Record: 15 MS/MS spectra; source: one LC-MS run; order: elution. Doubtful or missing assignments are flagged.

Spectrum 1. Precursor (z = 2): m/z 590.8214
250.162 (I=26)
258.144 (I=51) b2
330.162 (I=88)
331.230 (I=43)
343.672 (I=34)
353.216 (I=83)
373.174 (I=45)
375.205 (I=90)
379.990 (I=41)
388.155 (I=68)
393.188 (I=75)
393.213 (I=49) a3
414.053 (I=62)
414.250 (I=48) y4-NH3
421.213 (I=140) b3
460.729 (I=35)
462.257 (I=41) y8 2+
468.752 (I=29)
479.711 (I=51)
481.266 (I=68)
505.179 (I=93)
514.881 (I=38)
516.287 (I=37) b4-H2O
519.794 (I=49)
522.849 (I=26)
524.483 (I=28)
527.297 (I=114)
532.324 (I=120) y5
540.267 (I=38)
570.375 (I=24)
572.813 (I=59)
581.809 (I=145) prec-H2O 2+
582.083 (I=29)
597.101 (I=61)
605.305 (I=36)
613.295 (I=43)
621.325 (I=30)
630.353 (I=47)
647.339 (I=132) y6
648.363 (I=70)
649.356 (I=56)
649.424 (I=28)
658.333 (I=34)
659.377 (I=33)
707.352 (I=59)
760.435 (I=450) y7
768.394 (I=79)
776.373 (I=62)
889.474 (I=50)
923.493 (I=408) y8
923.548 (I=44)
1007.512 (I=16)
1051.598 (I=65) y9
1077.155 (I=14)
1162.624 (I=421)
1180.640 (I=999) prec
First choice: EKYIDTGKAR - near certain
Formula: C51H85N15O17
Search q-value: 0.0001
Protein's organism: Brucella abortus
Neutral mass: 1179.628 Da
Residues the ladder does not order: T6-R10

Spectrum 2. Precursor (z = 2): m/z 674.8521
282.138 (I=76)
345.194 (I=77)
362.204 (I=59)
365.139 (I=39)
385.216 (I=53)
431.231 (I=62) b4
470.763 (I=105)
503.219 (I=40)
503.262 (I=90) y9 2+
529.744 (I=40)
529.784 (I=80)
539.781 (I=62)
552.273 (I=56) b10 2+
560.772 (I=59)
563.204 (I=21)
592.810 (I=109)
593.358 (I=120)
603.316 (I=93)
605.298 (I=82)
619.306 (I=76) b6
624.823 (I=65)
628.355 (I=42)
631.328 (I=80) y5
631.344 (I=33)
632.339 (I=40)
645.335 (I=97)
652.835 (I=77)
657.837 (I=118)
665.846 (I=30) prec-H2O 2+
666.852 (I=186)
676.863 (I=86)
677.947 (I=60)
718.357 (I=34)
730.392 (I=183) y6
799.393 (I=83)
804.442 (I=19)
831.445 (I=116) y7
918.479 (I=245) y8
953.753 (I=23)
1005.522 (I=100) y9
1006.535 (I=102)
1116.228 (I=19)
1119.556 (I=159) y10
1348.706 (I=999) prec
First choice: TKNSSTVFTHAR - near certain
Formula: C57H93N19O19
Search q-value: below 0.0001
Protein's organism: Brucella abortus
Neutral mass: 1347.690 Da
Residues the ladder does not order: T1-K2, F8-H10, A11-R12

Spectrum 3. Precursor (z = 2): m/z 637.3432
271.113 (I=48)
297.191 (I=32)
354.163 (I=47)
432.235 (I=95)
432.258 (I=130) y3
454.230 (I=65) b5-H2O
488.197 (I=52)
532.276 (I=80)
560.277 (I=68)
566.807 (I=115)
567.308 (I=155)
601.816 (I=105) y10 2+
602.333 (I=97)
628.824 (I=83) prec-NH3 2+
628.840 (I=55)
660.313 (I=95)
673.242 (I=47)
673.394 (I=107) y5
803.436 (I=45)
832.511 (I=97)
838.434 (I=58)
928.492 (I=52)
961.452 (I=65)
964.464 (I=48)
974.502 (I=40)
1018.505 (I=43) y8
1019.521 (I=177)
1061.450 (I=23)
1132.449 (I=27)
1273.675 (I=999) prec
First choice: AALSEEQIREK - very likely
Formula: C53H92N16O20
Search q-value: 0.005
Protein's organism: Brucella abortus
Neutral mass: 1272.672 Da
Residues the ladder does not order: A2-L3, S4-E6, Q7-I8, R9-K11

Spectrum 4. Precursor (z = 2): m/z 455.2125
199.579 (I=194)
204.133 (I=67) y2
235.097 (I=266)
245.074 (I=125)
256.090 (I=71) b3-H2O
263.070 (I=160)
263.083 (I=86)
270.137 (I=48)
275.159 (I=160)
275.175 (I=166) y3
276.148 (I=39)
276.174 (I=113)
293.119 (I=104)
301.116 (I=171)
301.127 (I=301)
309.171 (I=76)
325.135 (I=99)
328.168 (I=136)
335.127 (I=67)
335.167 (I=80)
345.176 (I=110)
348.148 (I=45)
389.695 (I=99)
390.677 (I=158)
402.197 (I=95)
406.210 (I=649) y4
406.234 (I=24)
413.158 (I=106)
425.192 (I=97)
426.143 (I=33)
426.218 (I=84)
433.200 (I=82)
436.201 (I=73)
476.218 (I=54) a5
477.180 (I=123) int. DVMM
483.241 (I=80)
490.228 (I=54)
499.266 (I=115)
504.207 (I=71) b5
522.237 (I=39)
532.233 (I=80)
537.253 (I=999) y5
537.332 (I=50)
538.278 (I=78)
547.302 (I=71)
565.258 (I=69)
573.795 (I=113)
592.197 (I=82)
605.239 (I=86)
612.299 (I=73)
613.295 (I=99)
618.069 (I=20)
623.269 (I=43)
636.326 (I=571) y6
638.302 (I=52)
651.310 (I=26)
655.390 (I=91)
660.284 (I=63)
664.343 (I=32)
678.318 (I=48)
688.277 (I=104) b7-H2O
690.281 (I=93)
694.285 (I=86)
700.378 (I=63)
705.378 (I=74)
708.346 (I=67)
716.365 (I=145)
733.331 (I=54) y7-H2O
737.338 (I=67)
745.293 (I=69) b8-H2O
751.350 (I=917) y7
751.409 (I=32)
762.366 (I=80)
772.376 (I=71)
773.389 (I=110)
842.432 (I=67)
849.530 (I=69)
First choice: GTDVMMAGK - near certain
Formula: C36H64N10O13S2
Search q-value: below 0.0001
Protein's organism: Brucella abortus
Neutral mass: 908.410 Da
Residues the ladder does not order: G1-T2, G8-K9

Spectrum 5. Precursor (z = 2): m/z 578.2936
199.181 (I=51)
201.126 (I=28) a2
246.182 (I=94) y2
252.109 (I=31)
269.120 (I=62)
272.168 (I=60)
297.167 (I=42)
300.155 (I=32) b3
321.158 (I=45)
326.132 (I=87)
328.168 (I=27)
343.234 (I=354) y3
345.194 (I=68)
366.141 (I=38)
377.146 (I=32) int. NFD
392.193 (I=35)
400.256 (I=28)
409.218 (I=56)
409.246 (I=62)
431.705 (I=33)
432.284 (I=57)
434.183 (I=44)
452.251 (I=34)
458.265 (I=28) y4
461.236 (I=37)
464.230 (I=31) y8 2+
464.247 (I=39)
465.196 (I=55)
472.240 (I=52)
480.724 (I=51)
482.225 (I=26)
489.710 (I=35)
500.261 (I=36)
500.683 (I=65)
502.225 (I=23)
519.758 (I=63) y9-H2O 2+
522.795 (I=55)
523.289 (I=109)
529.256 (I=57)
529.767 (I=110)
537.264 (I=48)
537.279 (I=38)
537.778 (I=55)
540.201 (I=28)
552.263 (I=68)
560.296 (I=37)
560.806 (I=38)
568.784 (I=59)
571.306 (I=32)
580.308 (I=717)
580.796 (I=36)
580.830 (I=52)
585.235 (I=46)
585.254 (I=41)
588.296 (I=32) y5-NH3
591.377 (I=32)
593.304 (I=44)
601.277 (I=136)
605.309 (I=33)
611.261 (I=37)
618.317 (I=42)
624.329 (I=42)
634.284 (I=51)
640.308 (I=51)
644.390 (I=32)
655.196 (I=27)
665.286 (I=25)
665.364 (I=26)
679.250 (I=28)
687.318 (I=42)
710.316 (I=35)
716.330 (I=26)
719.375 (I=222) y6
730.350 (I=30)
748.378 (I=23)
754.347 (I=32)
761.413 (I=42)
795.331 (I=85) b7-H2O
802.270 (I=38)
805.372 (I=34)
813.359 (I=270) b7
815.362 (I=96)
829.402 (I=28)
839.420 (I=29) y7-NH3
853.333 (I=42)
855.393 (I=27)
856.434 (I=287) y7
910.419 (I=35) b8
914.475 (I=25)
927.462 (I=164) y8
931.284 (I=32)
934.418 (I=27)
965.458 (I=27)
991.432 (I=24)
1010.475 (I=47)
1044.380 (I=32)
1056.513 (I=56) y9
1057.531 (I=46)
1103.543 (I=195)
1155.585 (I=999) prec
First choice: VEAHNFDPVK - near certain
Formula: C52H78N14O16
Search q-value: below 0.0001
Protein's organism: Brucella abortus
Neutral mass: 1154.573 Da
Residues the ladder does not order: N5-F6, V9-K10

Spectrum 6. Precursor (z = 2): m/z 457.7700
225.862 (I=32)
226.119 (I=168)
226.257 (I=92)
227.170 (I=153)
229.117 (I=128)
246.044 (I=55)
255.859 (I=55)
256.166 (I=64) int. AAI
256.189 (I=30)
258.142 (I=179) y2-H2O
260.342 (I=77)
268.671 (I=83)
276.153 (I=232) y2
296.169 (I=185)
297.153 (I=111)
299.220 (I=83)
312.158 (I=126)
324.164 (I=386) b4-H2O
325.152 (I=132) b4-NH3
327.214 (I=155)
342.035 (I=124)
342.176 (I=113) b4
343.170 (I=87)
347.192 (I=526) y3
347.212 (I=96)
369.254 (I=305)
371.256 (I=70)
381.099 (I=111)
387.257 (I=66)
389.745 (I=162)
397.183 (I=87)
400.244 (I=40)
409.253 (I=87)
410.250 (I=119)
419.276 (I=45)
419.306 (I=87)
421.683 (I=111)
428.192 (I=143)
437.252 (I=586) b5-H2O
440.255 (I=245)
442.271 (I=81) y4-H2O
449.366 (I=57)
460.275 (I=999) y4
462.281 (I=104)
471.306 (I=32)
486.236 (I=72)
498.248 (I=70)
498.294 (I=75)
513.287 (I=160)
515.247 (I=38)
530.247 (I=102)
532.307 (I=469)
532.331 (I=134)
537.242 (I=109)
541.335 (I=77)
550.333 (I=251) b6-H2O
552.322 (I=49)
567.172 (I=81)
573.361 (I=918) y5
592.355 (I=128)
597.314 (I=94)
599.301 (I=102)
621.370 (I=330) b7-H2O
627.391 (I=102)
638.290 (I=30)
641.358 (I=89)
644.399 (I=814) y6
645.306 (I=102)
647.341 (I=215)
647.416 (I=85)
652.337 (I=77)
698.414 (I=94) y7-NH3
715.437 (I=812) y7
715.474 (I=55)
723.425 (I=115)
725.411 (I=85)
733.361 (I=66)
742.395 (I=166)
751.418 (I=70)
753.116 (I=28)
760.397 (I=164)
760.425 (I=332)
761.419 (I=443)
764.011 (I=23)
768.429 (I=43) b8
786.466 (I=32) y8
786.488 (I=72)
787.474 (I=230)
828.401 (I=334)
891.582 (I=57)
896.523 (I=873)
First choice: QAAAILAEK - near certain
Formula: C40H71N11O13
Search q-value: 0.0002
Protein's organism: Brucella abortus
Neutral mass: 913.525 Da
Residues the ladder does not order: none

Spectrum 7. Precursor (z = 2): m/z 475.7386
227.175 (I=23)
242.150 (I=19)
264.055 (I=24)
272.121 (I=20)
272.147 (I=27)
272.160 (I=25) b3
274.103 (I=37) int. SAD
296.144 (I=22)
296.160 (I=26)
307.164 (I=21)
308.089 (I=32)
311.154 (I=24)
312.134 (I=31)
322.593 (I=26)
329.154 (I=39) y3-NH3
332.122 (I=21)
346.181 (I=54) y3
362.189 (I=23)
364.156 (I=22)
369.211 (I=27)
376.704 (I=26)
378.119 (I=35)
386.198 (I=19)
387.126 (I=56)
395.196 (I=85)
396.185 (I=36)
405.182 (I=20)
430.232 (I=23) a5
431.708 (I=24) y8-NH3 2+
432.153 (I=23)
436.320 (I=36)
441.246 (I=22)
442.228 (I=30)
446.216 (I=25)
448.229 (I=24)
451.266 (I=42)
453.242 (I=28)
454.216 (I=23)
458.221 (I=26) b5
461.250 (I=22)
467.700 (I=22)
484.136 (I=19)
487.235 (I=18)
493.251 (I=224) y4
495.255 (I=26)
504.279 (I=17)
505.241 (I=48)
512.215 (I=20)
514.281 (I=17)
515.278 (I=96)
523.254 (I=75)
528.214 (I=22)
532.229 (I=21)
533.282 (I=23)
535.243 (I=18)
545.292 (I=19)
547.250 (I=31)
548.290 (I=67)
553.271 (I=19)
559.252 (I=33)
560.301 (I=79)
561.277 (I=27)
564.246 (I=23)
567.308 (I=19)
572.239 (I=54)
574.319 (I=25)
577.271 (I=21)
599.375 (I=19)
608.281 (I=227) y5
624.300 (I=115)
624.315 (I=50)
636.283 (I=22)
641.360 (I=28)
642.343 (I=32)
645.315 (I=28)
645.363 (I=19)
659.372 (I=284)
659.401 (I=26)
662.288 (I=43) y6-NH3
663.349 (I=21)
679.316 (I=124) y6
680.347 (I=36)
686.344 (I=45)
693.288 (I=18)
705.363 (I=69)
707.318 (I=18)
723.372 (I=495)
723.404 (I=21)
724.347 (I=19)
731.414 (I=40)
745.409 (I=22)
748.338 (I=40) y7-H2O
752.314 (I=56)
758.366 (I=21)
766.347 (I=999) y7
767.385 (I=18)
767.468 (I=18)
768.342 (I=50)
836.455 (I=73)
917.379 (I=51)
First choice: AISADFGNR - near certain
Formula: C40H63N13O14
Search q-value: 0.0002
Protein's organism: Brucella abortus
Neutral mass: 949.463 Da
Residues the ladder does not order: A1-I2, G7-R9

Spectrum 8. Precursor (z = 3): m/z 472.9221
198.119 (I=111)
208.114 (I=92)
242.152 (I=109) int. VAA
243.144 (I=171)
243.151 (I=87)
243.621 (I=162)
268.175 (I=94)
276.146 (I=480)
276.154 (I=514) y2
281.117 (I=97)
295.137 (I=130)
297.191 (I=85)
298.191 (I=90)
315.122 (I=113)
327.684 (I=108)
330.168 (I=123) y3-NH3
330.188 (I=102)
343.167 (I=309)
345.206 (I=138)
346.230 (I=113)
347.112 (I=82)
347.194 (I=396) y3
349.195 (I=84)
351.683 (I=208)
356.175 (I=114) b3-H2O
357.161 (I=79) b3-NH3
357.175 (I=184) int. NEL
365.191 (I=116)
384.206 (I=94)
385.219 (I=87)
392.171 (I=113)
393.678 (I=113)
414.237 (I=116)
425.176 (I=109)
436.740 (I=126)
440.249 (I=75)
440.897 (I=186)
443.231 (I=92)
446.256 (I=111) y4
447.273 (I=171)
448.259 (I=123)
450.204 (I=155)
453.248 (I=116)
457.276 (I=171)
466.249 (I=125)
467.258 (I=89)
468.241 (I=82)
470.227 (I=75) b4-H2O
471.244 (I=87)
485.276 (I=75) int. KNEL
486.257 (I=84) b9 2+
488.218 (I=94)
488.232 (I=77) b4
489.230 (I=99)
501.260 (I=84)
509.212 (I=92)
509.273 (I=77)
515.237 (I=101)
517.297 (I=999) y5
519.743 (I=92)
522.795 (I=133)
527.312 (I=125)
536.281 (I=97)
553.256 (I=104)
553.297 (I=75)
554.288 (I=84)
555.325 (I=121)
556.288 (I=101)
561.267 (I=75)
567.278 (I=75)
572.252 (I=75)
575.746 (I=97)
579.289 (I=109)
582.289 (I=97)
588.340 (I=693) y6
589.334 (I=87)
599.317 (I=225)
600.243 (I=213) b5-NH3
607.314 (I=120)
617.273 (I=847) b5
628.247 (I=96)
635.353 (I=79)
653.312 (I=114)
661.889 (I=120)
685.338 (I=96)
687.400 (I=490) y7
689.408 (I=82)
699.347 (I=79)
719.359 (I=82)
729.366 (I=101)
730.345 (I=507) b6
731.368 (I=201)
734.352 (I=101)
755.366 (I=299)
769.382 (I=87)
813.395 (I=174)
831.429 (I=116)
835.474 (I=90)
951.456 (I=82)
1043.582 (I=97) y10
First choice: MNKNELVAAVAEK - near certain
Formula: C60H105N17O20S
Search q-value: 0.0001
Protein's organism: Brucella abortus
Neutral mass: 1415.744 Da
Residues the ladder does not order: M1-K3, E12-K13

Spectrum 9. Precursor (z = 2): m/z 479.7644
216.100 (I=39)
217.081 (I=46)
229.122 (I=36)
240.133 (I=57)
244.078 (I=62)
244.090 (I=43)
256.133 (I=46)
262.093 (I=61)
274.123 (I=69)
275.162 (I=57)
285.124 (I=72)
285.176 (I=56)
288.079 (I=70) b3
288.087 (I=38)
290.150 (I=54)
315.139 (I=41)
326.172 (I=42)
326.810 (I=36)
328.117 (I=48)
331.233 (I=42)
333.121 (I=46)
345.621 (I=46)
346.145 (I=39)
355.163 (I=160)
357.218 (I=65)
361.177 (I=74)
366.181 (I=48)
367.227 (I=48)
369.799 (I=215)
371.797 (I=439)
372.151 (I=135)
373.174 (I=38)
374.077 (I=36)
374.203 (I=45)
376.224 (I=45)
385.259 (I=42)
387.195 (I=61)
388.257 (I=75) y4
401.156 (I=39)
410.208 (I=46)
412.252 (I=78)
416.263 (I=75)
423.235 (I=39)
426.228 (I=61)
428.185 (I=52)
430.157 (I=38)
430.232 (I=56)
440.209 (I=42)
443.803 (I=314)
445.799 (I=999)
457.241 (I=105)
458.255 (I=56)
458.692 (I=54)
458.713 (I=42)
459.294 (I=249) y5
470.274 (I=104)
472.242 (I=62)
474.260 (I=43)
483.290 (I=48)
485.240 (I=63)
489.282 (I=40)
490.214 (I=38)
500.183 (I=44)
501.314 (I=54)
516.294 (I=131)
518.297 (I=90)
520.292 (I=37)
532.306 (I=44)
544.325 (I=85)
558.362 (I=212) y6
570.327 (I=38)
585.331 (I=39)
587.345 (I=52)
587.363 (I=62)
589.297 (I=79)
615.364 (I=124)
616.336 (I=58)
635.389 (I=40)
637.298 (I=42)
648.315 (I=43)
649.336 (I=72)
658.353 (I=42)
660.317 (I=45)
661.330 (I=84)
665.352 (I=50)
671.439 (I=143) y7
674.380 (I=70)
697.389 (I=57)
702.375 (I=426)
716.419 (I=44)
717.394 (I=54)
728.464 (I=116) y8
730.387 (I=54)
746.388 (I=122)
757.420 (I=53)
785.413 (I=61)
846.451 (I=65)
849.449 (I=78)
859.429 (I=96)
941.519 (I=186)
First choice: DDGLVAAVAK - very likely
Formula: C41H71N11O15
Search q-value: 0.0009
Protein's organism: Brucella abortus
Neutral mass: 957.514 Da
Residues the ladder does not order: A7-K10

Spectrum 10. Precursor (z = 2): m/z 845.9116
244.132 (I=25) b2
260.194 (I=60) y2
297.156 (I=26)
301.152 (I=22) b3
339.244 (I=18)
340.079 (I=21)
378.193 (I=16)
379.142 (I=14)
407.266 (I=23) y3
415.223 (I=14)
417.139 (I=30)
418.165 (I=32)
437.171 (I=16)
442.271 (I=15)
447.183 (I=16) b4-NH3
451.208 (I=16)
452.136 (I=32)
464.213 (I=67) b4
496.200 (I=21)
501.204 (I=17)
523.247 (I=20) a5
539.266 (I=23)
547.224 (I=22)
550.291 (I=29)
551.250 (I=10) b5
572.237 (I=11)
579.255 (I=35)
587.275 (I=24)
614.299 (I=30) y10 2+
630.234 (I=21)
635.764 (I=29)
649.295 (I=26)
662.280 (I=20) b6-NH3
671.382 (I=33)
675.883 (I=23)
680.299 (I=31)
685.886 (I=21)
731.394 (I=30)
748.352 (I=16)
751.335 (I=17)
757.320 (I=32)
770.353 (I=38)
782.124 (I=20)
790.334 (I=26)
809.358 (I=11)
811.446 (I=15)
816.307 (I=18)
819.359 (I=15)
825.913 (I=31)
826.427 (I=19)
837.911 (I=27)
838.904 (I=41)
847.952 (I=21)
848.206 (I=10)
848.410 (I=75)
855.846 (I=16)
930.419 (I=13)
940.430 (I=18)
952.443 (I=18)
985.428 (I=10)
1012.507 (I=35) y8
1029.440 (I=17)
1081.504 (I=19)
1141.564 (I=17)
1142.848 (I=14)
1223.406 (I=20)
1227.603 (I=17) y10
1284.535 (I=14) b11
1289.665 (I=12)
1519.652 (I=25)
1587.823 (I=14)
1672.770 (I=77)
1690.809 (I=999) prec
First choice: DKGYSQADYQQFLK - very likely
Formula: C76H111N19O25
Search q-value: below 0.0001
Protein's organism: Brucella abortus
Neutral mass: 1689.809 Da
Residues the ladder does not order: D1-K2, A7-Q11, L13-K14

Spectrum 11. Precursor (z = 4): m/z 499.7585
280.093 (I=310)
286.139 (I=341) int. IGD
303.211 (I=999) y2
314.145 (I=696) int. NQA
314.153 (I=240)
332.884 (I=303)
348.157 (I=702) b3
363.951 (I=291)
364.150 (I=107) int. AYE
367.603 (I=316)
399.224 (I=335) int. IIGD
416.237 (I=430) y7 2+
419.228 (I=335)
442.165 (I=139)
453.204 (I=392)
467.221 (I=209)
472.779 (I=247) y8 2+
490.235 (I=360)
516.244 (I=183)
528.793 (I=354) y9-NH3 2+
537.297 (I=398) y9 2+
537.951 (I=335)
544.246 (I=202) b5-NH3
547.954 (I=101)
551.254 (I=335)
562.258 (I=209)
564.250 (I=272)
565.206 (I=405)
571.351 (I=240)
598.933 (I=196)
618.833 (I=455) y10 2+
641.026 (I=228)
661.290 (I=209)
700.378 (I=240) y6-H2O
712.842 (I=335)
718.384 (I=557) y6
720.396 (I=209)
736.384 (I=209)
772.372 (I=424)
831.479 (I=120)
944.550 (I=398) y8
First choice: FAEVNQAYEIIGDKDKR - very likely
Formula: C88H138N24O29
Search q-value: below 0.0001
Protein's organism: Brucella abortus
Neutral mass: 1995.005 Da
Residues the ladder does not order: F1-E3, V4-A7, G12-D15, K16-R17

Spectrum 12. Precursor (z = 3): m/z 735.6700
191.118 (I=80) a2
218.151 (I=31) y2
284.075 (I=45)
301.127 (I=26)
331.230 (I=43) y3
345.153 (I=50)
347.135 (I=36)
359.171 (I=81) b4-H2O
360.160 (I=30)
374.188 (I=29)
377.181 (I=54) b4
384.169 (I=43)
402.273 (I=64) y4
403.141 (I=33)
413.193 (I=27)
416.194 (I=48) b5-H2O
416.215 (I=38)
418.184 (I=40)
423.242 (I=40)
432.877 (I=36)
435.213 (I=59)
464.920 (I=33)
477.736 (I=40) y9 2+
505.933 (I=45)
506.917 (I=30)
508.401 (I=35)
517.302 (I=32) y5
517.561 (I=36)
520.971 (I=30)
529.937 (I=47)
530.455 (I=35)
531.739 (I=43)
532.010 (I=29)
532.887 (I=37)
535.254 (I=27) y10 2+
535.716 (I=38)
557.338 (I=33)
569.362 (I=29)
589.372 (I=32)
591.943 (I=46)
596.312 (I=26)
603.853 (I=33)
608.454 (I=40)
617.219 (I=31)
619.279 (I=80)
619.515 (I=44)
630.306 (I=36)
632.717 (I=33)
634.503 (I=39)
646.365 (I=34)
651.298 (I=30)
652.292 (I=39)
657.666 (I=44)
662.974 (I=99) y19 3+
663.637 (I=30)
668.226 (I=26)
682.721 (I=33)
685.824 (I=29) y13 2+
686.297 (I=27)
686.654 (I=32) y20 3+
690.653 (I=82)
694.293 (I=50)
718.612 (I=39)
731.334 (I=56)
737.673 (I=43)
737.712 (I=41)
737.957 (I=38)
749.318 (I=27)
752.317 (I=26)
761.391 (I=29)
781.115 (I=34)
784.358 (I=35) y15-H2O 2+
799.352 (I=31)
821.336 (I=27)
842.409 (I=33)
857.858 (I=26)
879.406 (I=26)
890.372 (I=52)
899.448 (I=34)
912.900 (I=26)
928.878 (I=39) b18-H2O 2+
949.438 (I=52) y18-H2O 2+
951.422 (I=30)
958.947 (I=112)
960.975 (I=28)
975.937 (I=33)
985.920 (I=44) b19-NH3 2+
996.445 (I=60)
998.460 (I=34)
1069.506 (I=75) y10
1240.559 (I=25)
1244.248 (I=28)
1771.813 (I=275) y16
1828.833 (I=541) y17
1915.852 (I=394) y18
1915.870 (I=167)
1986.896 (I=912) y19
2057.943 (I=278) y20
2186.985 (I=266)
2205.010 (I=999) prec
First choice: FAASGWNTMAVDGHDQDAIAK - near certain
Formula: C95H141N27O32S
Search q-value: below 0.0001
Protein's organism: Brucella abortus
Neutral mass: 2203.988 Da
Residues the ladder does not order: W6-T8, M9-V11, G13-Q16, A20-K21

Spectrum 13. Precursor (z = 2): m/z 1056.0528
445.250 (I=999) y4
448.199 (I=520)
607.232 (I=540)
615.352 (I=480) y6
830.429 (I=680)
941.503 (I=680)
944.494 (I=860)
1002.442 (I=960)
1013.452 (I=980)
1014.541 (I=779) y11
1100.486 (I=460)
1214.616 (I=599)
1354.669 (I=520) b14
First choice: AVGQSVEQVQAAGEAAAVAAQR - toss-up
Neutral mass: 2110.091 Da

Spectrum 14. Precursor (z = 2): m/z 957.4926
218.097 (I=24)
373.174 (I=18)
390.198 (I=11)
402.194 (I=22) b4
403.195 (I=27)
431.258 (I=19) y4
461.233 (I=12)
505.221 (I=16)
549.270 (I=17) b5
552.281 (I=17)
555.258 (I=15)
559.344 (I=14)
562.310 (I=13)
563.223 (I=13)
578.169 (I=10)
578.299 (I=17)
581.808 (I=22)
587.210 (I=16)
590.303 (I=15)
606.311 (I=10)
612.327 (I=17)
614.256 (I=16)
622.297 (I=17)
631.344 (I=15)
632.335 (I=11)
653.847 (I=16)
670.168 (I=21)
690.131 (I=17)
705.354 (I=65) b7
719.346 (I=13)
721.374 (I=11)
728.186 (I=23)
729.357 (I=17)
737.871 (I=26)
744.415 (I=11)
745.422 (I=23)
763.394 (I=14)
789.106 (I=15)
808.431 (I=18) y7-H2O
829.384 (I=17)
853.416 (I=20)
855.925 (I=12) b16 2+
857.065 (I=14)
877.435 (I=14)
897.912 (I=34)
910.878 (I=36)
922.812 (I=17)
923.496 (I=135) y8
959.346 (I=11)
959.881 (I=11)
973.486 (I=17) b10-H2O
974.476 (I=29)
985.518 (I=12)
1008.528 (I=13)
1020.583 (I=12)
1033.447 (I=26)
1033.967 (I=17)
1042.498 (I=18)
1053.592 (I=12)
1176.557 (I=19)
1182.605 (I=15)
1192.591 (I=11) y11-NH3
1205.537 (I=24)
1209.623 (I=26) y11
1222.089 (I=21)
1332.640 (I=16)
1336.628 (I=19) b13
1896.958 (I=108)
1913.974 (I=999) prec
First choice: GSKEFGVNATPTFFINGK - very likely
Formula: C88H132N22O26
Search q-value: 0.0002
Protein's organism: Brucella abortus
Neutral mass: 1912.971 Da
Residues the ladder does not order: G1-E4, G6-V7, N8-T10, P11-F13, I15-N16, G17-K18

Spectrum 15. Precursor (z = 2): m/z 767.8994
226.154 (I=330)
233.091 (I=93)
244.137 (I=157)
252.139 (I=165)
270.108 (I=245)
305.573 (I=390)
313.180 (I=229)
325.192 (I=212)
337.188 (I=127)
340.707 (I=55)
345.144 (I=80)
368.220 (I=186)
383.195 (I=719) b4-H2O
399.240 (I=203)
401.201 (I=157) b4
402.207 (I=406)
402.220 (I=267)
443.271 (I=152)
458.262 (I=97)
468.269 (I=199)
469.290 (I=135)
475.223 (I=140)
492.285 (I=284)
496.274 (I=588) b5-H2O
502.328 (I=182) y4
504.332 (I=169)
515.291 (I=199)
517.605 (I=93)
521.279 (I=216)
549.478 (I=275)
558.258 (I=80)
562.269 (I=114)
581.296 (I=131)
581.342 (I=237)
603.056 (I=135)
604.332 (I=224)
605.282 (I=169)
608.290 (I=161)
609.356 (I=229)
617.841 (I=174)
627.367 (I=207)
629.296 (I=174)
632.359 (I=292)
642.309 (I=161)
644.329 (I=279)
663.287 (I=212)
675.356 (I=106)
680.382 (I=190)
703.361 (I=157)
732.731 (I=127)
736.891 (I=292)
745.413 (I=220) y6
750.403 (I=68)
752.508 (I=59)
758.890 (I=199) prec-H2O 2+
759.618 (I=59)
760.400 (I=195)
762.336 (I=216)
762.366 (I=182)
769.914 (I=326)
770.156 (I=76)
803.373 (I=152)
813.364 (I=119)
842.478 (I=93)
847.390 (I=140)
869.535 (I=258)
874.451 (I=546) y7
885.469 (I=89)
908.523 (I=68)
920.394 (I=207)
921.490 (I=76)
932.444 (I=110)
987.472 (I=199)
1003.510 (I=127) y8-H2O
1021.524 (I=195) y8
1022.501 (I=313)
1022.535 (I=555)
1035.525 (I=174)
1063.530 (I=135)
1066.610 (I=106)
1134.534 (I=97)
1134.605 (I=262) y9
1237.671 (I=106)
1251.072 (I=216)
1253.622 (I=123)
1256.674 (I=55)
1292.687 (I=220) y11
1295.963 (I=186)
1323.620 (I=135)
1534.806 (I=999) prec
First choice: IEGTIFENEELLK - very likely
Formula: C69H111N15O24
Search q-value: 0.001
Protein's organism: Brucella abortus
Neutral mass: 1533.784 Da
Residues the ladder does not order: I1-E2, G3-T4, N8-E9, E10-K13

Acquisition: The origin of the sample is Brucella abortus. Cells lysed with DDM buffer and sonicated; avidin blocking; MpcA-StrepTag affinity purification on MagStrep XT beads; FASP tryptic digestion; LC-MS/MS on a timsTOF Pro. Sample conditions: material: cell lysate; extract: Strep-tag affinity pull-down of MpcA (MagStrep XT beads). The enzyme used for digestion was trypsin. Spectra were acquired on timsTOF Pro.